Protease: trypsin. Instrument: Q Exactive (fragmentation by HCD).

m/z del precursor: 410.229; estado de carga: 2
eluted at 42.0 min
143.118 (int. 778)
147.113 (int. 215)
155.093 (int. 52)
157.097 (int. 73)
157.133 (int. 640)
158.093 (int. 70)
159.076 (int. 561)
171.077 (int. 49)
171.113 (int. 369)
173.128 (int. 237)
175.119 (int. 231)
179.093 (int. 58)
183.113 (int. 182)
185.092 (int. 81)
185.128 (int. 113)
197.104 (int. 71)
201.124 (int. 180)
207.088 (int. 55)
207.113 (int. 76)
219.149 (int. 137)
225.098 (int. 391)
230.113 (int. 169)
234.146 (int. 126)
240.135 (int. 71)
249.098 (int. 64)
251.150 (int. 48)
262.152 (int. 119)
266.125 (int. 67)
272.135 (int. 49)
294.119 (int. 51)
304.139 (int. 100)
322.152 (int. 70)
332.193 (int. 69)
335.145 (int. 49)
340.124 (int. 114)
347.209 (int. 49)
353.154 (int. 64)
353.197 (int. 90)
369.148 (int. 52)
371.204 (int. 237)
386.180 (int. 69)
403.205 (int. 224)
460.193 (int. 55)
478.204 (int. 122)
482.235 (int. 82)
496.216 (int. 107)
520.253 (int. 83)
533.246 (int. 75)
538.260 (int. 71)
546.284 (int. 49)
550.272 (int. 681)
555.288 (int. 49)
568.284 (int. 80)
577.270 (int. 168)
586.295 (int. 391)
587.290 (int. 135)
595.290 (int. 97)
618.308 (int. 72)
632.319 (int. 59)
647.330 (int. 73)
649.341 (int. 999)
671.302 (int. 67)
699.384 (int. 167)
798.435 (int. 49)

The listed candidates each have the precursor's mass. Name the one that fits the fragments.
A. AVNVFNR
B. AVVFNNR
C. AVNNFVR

B, peptide AVVFNNR. Per candidate, the matched b and y ions number 3 for A, 5 for B and 3 for C.

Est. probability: 0.95
Peak annotations:
| m/z | ion |
|---|---|
| 175.119 | y1 |
| 403.205 | y3 |
| 550.272 | y4 |
| 649.341 | y5 |
| 171.113 | b2 |
| 158.093 | y1-NH3 |
| 272.135 | y2-NH3 |
| 386.180 | y3-NH3 |
| 533.246 | y4-NH3 |
| 632.319 | y5-NH3 |
| 143.118 | a2 |